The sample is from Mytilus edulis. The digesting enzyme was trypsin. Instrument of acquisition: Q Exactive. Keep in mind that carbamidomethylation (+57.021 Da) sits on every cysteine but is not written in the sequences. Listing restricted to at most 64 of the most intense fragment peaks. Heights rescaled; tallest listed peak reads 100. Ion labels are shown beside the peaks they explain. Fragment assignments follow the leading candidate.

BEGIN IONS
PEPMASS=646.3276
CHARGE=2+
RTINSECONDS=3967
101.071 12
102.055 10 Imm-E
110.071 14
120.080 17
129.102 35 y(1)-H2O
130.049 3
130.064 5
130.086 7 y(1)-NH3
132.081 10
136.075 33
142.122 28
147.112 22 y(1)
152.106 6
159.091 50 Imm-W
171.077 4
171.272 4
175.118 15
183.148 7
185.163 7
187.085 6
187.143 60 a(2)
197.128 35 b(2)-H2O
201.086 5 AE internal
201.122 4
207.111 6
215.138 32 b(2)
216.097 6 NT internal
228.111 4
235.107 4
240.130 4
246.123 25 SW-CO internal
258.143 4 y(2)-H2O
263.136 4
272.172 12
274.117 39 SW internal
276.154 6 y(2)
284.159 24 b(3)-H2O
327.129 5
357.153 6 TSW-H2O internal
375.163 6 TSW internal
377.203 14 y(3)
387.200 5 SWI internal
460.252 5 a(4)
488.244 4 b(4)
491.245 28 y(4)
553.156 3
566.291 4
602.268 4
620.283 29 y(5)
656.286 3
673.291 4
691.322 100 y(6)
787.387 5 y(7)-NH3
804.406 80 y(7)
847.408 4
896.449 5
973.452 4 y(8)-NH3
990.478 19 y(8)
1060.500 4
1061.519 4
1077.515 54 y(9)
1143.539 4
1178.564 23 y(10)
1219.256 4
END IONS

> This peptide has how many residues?
It has 11 residues.

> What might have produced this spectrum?
1) ITSWIAENTEK: 0.99